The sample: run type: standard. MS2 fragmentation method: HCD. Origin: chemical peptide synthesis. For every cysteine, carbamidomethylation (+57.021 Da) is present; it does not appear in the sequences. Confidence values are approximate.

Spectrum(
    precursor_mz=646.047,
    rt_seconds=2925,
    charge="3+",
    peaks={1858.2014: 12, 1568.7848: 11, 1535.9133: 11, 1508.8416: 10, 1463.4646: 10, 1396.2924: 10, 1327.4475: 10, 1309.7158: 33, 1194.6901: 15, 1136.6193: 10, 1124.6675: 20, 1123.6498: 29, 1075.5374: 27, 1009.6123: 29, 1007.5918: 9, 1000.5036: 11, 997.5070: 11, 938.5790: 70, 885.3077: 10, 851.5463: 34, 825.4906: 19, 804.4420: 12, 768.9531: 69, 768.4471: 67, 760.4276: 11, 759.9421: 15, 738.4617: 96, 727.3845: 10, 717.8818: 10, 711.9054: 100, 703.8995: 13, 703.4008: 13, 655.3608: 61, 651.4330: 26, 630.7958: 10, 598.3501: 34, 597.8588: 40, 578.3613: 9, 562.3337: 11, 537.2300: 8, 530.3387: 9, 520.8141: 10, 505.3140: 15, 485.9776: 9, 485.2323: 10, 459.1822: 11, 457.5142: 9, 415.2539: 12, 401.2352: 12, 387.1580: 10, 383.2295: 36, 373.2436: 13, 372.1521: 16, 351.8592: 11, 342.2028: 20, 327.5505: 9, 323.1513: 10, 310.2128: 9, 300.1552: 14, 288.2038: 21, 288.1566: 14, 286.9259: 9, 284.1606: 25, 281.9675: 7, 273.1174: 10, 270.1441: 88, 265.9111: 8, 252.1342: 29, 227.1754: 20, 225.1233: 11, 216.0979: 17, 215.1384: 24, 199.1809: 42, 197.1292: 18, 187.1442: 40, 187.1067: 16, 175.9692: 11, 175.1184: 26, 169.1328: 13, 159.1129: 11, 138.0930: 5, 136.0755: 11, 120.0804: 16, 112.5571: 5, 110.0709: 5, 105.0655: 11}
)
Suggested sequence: VSTIIIDANASISHLILR
P(correct): 0.99
PTMs: none
Molecular formula: C86H150N24O26
Explained intensity: 68%
Neutral mass: 1935.119 Da
Matched peaks:
175.1184	y1
288.2038	y2
651.4330	y5
738.4617	y6
851.5463	y7
938.5790	y8
1009.6123	y9
505.3140	y9^2
1123.6498	y10
562.3337	y10^2
1194.6901	y11
597.8588	y11^2
1309.7158	y12
655.3608	y12^2
711.9054	y13^2
1535.9133	y14
768.4471	y14^2
187.1067	b2
288.1566	b3
401.2352	b4
703.4008	y13-NH3^2
759.9421	y14-NH3^2
270.1441	b3-H2O
383.2295	b4-H2O
159.1129	a2
373.2436	a4
187.1442	internal-TI-CO
197.1292	internal-TI-H2O
199.1809	internal-II-CO
215.1384	internal-TI
227.1754	internal-II
273.1174	internal-NAS
300.1552	internal-IDA
342.2028	internal-IID
372.1521	internal-DANA
415.2539	internal-STII
110.0709	imm H
703.8995	y13-NH3^2 M+1
768.9531	y14^2 M+1